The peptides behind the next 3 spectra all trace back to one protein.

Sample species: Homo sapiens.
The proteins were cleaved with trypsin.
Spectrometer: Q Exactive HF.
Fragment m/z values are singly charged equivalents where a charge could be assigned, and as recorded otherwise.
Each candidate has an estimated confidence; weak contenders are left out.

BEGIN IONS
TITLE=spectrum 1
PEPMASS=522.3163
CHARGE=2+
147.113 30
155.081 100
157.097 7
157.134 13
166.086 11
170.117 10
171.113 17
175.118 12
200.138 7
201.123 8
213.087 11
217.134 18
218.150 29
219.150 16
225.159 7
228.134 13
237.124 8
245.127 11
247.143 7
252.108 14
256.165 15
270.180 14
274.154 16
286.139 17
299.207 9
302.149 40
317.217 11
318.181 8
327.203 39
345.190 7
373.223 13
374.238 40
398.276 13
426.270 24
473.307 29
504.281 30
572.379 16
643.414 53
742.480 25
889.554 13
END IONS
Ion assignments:
147.113 → y1
218.150 → y2
317.217 → y3
374.238 → y4
473.307 → y5
572.379 → y6
643.414 → y7
742.480 → y8
889.554 → y9
155.081 → b2
302.149 → b3
200.138 → y2-H2O
201.123 → y2-NH3
299.207 → y3-H2O
274.154 → a3
157.097 → int(VG)
171.113 → int(VA)
217.134 → int(PF-CO)
219.150 → int(FV-CO)
228.134 → int(GVA)
245.127 → int(PF)
247.143 → int(FV)
256.165 → int(VVG)
270.180 → int(VAV)
318.181 → int(FVA)
327.203 → int(AVVG)
Potential peptides:
- GPFVAVVGVAK	99%

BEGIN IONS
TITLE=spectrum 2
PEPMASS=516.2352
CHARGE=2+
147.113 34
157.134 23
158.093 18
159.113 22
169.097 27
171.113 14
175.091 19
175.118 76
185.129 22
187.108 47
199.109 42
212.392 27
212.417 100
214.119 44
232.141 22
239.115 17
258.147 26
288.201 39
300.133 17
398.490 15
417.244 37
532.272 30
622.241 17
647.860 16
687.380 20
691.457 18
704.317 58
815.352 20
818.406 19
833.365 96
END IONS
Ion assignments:
175.118 → y1
417.244 → y3
532.272 → y4
704.317 → y6
833.365 → y7
199.109 → b2
158.093 → y1-NH3
815.352 → y7-H2O
171.113 → a2
Potential peptides:
- TPEGDDLER	99%

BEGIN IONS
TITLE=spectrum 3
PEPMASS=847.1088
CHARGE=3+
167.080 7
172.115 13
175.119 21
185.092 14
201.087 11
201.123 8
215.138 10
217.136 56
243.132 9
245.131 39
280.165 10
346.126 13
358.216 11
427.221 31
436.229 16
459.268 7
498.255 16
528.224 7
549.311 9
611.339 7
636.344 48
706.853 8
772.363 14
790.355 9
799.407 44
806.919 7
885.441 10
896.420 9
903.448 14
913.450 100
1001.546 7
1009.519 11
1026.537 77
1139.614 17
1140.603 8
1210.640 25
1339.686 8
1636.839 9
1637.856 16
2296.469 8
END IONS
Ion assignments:
175.119 → y1
436.229 → y3
549.311 → y4
636.344 → y5
799.407 → y6
913.450 → y7
1026.537 → y8
1139.614 → y9
1210.640 → y10
1339.686 → y11
1636.839 → y14
245.131 → b2
358.216 → b3
459.268 → b4
790.355 → b7
903.448 → b8
896.420 → y7-NH3
1009.519 → y8-NH3
772.363 → b7-H2O
885.441 → b8-H2O
217.136 → a2
167.080 → int(PS-H2O)
185.092 → int(PS)
201.087 → int(EA)
201.123 → int(SL)
215.138 → int(IT)
243.132 → int(LE)
346.126 → int(TED)
427.221 → int(PSLE)
498.255 → int(PSLEA)
611.339 → int(PSLEAI)
1637.856 → y14 isotope
Potential peptides:
- MIITEDSLPSLEAILNYSIFNR	99%

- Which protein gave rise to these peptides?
  MORC family CW-type zinc finger protein 4 (MORC4, Q8TE76).

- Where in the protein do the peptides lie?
  MIITEDSLPSLEAILNYSIFNR (178-199), GPFVAVVGVAK (689-699), TPEGDDLER (879-887).

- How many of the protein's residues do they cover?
  42 of its 937 residues (4%).